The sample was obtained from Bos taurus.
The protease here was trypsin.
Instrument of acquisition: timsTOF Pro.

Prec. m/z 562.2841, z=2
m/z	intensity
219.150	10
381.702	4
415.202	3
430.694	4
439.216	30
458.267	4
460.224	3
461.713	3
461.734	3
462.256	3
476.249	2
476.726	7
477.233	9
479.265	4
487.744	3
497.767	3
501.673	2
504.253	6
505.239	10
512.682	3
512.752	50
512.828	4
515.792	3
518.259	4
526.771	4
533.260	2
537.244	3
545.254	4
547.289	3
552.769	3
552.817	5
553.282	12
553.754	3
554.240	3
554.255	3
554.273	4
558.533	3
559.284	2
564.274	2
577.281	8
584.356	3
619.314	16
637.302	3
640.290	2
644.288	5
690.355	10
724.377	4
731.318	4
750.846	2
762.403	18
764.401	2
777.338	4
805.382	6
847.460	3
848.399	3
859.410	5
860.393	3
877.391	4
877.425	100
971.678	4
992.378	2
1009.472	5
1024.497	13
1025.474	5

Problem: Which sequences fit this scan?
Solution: VFN[Deamidated]GKDDISK
Estimated confidence: 99%
Other contenders: nothing close

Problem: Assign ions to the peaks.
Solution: 462.256 is y4; 577.281 is y5; 762.403 is y7; 381.702 is y7^2; 877.425 is y8; 439.216 is y8^2; 1024.497 is y9; 512.752 is y9^2; 547.289 is b5; 777.338 is b7; 859.410 is y8-18; 860.393 is y8-17; 219.150 is a2; 553.282 is precursor-18^2

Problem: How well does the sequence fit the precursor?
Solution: The error is -1.8 ppm, given a calculated m/z of 562.2851.